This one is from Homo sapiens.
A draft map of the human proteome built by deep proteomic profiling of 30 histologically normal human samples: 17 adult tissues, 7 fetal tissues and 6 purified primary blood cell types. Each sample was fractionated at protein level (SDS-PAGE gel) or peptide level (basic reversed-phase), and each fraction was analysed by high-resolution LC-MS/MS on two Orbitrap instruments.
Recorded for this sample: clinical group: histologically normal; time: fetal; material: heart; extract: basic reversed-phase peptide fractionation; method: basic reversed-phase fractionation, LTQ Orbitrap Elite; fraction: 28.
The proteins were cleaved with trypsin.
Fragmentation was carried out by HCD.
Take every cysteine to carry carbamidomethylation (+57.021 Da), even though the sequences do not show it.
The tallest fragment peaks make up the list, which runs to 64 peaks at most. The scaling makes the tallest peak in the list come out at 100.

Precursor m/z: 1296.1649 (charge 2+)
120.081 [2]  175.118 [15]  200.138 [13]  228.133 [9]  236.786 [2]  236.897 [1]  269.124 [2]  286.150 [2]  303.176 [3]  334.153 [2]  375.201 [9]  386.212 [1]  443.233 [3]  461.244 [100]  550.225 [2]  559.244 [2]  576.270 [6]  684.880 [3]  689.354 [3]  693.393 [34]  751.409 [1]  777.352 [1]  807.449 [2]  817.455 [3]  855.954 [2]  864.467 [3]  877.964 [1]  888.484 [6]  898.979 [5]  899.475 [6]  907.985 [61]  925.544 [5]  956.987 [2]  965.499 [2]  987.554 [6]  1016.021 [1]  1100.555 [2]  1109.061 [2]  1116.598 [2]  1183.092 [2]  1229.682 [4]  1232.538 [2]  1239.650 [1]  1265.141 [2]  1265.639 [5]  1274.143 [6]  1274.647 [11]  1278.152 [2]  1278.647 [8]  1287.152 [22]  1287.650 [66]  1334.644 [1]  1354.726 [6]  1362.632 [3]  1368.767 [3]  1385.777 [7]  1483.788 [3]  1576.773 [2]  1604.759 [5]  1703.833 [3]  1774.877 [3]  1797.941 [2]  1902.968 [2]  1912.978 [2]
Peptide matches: {"NIFWTDSNLDRIEVAKLDGTQR": 0.99}
Modified residues: none
Mass error: +0.5 ppm
Intensity explained: 88%
Organism: Homo sapiens
Order not shown by the fragments: N1-I2, L9-D10, G19-T20
Identified fragments: 175.118 y1 | 303.176 y2 | 461.244 y4 | 576.270 y5 | 689.354 y6 | 817.455 y7 | 888.484 y8 | 987.554 y9 | 1116.598 y10 | 1229.682 y11 | 1385.777 y12 | 693.393 y12^2 | 807.449 y14^2 | 864.467 y15^2 | 907.985 y16^2 | 965.499 y17^2 | 1016.021 y18^2 | 1109.061 y19^2 | 228.133 b2 | 375.201 b3 | 777.352 b6 | 1362.632 b11 | 1604.759 b13 | 1703.833 b14 | 1774.877 b15 | 1902.968 b16 | 286.150 y2-NH3 | 386.212 y3-H2O | 443.233 y4-H2O | 559.244 y5-NH3 | 684.880 y12-NH3^2 | 1483.788 y13-NH3 | 855.954 y15-NH3^2 | 1797.941 y16-NH3 | 898.979 y16-H2O^2 | 899.475 y16-NH3^2 | 1912.978 y17-NH3 | 956.987 y17-NH3^2 | 1100.555 y19-NH3^2 | 200.138 a2 | 1334.644 a11 | 1576.773 a13 | 1287.152 precursor-H2O^2 | 1287.650 precursor-NH3^2 | 334.153 int FW | 550.225 int FWTD | 120.081 imm(F)